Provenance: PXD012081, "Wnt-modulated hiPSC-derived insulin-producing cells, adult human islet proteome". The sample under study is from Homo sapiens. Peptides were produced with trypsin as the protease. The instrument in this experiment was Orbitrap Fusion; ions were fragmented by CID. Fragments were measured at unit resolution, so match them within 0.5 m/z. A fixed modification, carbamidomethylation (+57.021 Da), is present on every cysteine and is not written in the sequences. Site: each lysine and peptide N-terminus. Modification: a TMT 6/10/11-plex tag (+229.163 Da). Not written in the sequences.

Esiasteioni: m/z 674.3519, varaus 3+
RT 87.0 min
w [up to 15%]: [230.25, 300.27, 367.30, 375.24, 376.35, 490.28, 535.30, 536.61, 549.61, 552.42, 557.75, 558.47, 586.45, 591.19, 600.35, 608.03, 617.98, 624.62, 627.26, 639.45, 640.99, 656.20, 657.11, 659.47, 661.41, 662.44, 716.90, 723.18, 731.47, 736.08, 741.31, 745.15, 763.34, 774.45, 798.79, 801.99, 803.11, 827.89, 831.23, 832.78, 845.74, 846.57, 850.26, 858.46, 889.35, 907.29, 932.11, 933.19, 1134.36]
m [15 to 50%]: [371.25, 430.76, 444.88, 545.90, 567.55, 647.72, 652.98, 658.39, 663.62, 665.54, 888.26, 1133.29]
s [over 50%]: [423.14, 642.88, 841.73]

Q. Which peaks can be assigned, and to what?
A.
665.54  y5
736.08  y6 +A
850.26  y7 +N
907.29  y8 +G
1133.29  y10 +PE
567.55  y10²⁺
640.99  y11²⁺ +F
827.89  y14²⁺ +PYN
627.26  b3 +HPY
741.31  b4 +N
371.25  b4²⁺
888.26  b5 +F
444.88  b5²⁺
557.75  b7²⁺ +PE
586.45  b8²⁺ +G
642.88  b9²⁺ +N
723.18  b4-H2O
858.46  b13-H2O²⁺
1134.36  y10+i

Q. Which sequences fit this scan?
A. HPYNFPEGNALTYIR
ID confidence: very high, 99%

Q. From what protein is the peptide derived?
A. Polypeptide N-acetylgalactosaminyltransferase 16 (GALNT16, Q8N428), residues 351 to 365.